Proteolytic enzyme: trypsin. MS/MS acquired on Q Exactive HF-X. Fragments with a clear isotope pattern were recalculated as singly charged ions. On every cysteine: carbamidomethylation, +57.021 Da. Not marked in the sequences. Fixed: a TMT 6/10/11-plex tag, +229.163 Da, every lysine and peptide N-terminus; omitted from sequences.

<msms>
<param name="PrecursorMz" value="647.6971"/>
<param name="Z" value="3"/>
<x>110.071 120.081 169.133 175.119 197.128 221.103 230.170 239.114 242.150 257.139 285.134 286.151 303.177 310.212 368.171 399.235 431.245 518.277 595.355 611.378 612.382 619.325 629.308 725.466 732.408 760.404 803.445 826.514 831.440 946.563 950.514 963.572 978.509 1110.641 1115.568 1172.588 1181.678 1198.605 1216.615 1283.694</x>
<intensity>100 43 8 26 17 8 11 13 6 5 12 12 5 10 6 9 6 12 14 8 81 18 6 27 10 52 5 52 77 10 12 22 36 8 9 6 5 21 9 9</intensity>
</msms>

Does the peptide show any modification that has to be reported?
Negative.

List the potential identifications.
GGSSEIAFHTIPVIQR 0.99

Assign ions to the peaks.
[(110.071, "imm(H)"), (612.382, "y5"), (831.440, "b7"), (826.514, "y7"), (760.404, "b6"), (120.081, "imm(F)"), (978.509, "b8"), (725.466, "y6"), (175.119, "y1"), (963.572, "y8"), (1198.605, "b10-H2O"), (197.128, "int. PV"), (595.355, "y5-NH3"), (239.114, "int. HT"), (285.134, "int. FH"), (286.151, "y2-NH3"), (950.514, "a8"), (518.277, "b4"), (230.170, "cleaved tag"), (310.212, "int. IPV"), (732.408, "a6"), (1216.615, "b10"), (399.235, "y3-NH3"), (1115.568, "b9"), (221.103, "int. HT-H2O"), (169.133, "int. PV-CO"), (1110.641, "y9"), (242.150, "int. IQ"), (431.245, "b3"), (629.308, "b5-H2O"), (257.139, "int. FH-CO"), (303.177, "y2"), (1181.678, "y10"), (803.445, "a7")]

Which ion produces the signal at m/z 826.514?
At m/z 826.514: y7, corresponding to the last 7 residues (TIPVIQR), charge 1+.

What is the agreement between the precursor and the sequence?
The m/z calculates to 647.6967, so the error is +0.6 ppm.